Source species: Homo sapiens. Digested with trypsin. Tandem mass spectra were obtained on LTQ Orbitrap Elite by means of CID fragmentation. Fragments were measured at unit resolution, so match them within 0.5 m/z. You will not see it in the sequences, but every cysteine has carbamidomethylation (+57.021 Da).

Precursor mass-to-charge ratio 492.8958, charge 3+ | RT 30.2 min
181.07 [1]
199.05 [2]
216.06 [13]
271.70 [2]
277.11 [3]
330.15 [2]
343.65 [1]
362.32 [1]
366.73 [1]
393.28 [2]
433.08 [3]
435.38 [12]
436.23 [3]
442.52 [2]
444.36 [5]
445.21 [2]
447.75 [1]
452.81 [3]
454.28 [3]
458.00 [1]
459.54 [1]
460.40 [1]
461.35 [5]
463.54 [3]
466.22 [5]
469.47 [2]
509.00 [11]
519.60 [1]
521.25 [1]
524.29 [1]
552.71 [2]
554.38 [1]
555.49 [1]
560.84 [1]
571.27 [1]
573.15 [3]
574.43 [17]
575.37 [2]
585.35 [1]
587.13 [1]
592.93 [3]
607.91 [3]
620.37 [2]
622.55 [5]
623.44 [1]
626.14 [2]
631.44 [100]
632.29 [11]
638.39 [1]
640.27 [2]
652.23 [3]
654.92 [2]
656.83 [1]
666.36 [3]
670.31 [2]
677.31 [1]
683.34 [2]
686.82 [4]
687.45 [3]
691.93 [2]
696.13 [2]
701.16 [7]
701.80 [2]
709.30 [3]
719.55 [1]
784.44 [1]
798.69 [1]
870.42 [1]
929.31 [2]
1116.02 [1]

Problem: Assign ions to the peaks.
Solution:
- 444.36: y4
- 709.30: y7
- 435.38: y8^2+
- 509.00: y9^2+
- 574.43: y10^2+
- 631.44: y11^2+
- 216.06: b2
- 461.35: b4
- 445.21: y4 iso1

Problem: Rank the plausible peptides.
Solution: SQNMFCAGHPSLK
Match probability: 99%

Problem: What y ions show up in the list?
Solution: y4, y7, y8, y9, y10 and y11.

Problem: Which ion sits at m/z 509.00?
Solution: Assignment for m/z 509.00: y9^2+, i.e. the last 9 residues (FCAGHPSLK), charge 2+.

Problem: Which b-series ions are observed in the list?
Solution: b2 and b4.

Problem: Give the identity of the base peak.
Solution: Assignment for m/z 631.44: y11^2+, i.e. the last 11 residues (NMFCAGHPSLK), charge 2+.